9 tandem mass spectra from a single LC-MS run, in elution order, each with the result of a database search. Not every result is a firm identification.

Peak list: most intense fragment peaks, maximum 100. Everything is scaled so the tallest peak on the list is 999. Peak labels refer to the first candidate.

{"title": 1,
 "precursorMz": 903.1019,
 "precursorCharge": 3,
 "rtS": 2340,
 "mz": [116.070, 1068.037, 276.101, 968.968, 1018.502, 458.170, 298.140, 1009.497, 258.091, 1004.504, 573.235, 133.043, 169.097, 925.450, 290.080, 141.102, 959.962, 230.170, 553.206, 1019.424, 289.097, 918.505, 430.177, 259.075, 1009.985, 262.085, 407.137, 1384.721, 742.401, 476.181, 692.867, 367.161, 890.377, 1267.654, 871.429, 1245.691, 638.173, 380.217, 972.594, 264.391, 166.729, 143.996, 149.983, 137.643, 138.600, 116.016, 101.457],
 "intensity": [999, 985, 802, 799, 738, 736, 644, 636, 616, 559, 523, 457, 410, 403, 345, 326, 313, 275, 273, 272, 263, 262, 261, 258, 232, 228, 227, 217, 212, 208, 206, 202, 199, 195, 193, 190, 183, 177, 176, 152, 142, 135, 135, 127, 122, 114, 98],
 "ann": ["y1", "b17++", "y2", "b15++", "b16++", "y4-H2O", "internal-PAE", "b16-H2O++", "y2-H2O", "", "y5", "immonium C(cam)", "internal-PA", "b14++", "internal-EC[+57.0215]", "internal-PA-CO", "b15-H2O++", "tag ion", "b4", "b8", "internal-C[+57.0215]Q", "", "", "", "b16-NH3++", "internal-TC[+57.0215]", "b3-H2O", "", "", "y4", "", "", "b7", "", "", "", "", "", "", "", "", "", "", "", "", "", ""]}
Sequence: YTC[+57.0215]QVTHEGSTVEK[+229.1629]SVVPAEC[+57.0215]P, fairly confident

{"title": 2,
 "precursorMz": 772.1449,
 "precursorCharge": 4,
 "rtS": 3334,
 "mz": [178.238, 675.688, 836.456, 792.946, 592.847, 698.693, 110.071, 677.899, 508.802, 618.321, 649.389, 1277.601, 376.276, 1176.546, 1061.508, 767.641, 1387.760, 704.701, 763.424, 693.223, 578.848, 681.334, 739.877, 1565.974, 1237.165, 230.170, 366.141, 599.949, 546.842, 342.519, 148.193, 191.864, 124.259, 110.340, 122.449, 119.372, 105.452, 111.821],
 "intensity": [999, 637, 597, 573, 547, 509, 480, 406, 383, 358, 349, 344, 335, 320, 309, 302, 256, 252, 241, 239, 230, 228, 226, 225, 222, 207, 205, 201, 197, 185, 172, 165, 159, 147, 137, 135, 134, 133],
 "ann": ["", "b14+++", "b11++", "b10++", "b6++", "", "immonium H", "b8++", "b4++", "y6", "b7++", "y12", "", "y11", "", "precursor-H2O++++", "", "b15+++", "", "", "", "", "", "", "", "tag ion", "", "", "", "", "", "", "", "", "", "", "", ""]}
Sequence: [+229.1629]-K[+229.1629]WENPALGTESHTDSLQN[+0.9840]GSAEVR, fairly confident

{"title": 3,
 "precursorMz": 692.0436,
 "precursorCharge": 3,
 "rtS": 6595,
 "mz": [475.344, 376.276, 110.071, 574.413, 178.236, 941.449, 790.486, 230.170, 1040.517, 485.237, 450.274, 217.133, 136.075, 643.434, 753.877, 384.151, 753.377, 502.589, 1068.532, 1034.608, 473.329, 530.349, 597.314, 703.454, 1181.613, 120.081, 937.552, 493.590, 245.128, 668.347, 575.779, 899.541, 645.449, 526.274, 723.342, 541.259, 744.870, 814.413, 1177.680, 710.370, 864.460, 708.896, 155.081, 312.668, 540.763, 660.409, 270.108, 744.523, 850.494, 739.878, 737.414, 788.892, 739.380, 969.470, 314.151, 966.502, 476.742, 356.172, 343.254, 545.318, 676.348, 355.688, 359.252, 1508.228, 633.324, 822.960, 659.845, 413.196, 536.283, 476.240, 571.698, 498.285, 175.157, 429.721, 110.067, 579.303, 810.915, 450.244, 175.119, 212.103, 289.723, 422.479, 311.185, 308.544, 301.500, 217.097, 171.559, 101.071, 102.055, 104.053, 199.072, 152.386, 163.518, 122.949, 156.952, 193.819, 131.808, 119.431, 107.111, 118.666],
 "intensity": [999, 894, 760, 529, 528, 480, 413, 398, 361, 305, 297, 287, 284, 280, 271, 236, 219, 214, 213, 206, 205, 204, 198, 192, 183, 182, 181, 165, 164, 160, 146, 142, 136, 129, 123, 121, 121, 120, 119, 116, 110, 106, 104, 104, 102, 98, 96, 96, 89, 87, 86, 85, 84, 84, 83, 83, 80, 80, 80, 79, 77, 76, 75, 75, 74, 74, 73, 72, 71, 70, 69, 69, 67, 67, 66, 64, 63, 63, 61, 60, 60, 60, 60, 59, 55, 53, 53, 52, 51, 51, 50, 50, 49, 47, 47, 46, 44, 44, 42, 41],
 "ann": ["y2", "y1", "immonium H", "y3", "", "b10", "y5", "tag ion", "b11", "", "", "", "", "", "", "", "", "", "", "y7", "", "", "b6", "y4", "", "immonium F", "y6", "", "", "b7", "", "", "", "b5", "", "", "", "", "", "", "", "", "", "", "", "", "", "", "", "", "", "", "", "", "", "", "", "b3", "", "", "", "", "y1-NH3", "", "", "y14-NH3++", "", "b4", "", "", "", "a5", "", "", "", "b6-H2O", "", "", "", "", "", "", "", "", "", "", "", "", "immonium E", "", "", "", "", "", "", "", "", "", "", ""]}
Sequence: AFHGLAAGTDVPFSEVVK[+229.1629], confident

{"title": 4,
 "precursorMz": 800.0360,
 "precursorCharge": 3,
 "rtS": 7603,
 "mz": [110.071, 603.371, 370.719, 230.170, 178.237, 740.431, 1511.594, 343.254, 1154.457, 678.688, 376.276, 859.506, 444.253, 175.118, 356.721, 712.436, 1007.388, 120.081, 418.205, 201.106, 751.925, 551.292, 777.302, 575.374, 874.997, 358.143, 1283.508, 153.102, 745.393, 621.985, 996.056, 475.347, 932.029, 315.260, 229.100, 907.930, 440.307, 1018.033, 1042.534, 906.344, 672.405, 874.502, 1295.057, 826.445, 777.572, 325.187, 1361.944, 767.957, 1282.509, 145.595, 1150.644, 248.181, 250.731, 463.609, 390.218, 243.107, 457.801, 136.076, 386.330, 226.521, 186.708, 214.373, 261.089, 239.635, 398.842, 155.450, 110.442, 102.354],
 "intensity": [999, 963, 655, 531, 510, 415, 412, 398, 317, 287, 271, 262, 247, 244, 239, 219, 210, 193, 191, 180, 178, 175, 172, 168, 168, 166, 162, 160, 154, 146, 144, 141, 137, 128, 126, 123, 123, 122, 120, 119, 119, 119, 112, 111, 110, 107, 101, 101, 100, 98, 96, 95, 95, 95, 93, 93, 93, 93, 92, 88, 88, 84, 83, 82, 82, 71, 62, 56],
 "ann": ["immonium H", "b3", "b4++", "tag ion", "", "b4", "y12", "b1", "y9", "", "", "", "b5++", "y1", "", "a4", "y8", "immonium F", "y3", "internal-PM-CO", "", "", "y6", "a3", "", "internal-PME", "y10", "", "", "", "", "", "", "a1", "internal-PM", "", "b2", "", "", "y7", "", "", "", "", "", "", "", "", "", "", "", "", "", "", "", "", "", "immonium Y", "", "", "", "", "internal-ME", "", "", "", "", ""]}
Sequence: [+229.1629]-IPYHFPMEFTEEDN[+0.9840]QDR, confident

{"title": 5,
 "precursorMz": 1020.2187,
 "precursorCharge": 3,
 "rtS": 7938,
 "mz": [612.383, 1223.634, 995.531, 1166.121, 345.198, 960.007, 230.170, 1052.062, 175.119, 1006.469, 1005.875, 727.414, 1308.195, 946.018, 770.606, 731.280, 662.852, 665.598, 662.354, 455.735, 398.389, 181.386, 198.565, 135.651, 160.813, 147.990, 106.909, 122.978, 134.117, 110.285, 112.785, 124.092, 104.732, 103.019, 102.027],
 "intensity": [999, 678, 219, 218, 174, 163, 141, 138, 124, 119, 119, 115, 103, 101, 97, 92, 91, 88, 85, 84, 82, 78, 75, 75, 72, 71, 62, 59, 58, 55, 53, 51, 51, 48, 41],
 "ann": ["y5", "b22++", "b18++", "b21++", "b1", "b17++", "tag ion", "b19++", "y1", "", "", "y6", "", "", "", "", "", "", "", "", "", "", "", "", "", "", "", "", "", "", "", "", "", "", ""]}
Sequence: [+229.1629]-DVTVTAYRPLGGSSEGVALLDDPVIQR as its M+1 isotope, fairly confident

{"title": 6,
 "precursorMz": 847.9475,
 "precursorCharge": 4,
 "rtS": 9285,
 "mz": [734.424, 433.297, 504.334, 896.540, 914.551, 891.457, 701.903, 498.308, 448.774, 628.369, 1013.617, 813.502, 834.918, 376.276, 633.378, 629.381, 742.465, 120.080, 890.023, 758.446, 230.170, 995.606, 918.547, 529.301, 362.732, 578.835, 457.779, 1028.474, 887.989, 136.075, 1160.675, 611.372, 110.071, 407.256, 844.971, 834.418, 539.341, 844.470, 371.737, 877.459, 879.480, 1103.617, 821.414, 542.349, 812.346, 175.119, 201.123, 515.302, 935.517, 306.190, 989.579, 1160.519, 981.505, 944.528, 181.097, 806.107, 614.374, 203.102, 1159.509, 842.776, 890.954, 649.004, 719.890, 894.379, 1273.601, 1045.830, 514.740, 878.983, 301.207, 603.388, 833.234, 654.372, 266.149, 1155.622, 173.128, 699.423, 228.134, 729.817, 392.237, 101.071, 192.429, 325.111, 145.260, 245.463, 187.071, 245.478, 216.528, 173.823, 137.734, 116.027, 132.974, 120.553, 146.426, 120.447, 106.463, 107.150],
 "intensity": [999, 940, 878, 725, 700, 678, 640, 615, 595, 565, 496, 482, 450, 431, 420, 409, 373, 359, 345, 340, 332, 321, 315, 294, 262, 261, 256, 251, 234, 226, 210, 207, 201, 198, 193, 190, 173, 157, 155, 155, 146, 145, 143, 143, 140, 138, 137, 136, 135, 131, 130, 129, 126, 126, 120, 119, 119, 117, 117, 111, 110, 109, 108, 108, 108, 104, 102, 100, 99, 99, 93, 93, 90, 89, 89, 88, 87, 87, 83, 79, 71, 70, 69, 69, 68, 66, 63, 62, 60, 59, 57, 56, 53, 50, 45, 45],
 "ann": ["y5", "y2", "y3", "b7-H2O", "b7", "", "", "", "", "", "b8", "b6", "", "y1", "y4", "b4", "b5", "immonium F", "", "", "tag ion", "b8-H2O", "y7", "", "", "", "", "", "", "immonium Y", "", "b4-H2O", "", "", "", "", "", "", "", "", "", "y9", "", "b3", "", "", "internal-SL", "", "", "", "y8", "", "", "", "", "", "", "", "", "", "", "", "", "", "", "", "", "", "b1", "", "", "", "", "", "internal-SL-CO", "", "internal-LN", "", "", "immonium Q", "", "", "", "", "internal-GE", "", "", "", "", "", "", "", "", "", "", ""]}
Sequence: [+229.1629]-ALQSLATVFSSSGYQGETDLNAAITEAGK[+229.1629] as its M+1 isotope, confident

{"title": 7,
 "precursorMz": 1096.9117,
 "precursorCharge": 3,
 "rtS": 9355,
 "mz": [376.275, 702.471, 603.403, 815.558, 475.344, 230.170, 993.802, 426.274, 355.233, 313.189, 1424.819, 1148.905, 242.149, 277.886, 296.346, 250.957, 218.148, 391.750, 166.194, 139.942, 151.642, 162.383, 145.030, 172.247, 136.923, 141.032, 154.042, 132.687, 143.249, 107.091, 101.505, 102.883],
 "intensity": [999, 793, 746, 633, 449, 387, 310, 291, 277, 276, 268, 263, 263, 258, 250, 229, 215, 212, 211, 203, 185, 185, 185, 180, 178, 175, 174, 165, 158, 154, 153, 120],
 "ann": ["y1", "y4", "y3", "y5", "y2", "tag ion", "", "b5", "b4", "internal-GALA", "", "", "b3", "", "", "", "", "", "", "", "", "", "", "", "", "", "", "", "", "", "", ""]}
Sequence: LGALALSPEGSTSLDQDMEGPYQLLVQVK[+229.1629], fairly confident

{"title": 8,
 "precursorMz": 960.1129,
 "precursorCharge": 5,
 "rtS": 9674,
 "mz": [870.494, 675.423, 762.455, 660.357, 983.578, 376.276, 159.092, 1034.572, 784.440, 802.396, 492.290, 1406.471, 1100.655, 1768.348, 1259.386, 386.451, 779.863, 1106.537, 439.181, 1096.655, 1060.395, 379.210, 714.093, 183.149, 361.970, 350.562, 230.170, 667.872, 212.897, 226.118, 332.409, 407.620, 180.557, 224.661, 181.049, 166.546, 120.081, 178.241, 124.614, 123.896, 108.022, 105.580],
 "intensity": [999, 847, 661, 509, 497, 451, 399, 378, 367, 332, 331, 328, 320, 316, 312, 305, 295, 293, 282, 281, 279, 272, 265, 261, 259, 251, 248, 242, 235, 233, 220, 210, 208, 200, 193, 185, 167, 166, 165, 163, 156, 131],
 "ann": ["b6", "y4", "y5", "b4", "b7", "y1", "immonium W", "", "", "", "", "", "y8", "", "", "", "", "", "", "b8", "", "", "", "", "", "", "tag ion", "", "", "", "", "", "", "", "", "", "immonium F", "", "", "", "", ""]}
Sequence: [+229.1629]-EGPFPLILLPQFGGYWIEGTNHEITSIPETEPLQSPTTK[+229.1629] as its M+1 isotope, tentative

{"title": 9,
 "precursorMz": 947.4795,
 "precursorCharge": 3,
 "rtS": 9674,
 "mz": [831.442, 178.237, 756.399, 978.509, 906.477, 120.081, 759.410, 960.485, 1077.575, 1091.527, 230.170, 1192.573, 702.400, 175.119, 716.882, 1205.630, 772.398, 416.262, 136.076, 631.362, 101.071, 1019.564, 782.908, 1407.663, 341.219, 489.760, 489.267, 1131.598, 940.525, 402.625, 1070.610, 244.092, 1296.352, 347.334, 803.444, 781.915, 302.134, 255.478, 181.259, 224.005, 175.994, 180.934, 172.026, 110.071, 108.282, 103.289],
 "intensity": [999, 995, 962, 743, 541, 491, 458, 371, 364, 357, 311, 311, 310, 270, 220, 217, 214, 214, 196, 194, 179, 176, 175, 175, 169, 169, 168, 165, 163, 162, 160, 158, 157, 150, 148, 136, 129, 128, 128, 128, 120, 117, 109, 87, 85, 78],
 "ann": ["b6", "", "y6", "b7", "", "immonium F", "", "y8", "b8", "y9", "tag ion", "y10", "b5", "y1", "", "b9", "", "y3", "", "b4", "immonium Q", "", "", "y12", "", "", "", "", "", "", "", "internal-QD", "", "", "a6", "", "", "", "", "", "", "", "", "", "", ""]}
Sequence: [+229.1629]-NSSLAEFVQNLSQTMGFPQDQIR as its M+1 isotope, confident

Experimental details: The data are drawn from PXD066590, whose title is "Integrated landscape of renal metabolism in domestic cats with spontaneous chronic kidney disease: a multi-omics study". Derived from Felis catus. The sample: material: kidney medulla. Peptides were produced with trypsin as the protease. These spectra were measured on Orbitrap Fusion Lumos.